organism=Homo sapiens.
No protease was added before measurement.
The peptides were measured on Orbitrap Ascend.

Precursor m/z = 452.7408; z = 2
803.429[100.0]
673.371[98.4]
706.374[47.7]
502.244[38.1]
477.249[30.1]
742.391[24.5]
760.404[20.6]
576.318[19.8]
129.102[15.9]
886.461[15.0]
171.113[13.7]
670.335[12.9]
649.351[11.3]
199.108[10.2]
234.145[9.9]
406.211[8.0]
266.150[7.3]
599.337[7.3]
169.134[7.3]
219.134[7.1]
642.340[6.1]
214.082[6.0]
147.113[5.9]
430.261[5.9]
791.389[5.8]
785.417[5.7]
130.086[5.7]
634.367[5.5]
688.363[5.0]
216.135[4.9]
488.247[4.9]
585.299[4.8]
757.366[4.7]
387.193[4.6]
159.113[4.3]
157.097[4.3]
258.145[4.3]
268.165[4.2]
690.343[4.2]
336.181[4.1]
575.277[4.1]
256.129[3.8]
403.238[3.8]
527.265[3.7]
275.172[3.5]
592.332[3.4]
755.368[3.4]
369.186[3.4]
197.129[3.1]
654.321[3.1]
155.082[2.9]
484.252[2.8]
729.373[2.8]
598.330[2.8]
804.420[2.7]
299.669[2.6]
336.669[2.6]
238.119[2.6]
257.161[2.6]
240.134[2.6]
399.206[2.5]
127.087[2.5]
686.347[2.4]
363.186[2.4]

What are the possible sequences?
TPGGGSKTSL
Assignment confidence: near certain, 99%

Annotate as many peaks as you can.
y2 219.13
y6 592.33
y7 649.35
y8 706.37
y9 803.43
b2 199.11
b3 256.13
b7 585.30
b8 686.35
b9^2+ 387.19
y8-H2O 688.36
y9-H2O 785.42
b3-H2O 238.12
b9-H2O 755.37
a2 171.11
internal PGGGSK 484.25

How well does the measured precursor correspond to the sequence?
The theoretical m/z is 452.7404, which gives an error of +1.0 ppm.

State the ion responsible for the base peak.
The peak at m/z 803.429 comes from y9, that is, the last 9 residues (PGGGSKTSL), charge 1+.

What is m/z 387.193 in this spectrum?
It is b9^2+ at m/z 387.193: the first 9 residues (TPGGGSKTS), charge 2+.